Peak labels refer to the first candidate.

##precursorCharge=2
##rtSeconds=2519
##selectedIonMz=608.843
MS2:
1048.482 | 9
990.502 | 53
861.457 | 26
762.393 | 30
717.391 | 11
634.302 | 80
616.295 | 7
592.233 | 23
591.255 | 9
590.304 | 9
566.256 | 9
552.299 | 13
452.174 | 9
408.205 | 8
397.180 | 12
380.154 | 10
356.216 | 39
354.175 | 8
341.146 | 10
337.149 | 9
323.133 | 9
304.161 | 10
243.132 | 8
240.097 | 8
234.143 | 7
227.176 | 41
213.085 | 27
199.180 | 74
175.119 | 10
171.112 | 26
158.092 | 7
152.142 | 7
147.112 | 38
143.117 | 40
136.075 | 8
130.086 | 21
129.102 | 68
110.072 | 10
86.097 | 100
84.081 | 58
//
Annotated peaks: {"147.112": "y1", "234.143": "y2", "408.205": "y4", "634.302": "y6", "762.393": "y7", "861.457": "y8", "990.502": "y9", "552.299": "y10++", "227.176": "b2", "356.216": "b3", "129.102": "y1-H2O", "130.086": "y1-NH3", "616.295": "y6-H2O", "199.180": "a2", "243.132": "internal LE", "84.081": "immonium K-NH3", "86.097": "immonium L/I"}
Possible peptides:
#1 ILEVKPESSSK (very high, 99%)
Elemental formula: C53H93N13O19
Theoretical neutral mass: 1215.6711 Da
Bonds covered: 8 of 10
Protein: Ubiquitin fusion degradation protein 1 (UFD1, P53044)
Protein positions: 173-183
Protein's organism: Saccharomyces cerevisiae
Precursor neutral mass: 1215.671 Da
Residues the ladder does not order: P6-E7

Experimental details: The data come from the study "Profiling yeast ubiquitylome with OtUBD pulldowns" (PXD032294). The sample comes from Saccharomyces cerevisiae. Recorded for this sample: material: whole cell lysate, affinity pulldown eluate; medium: YPD; time: mid-exponential phase. The enzyme used for digestion was trypsin. Acquisition instrument: Q Exactive.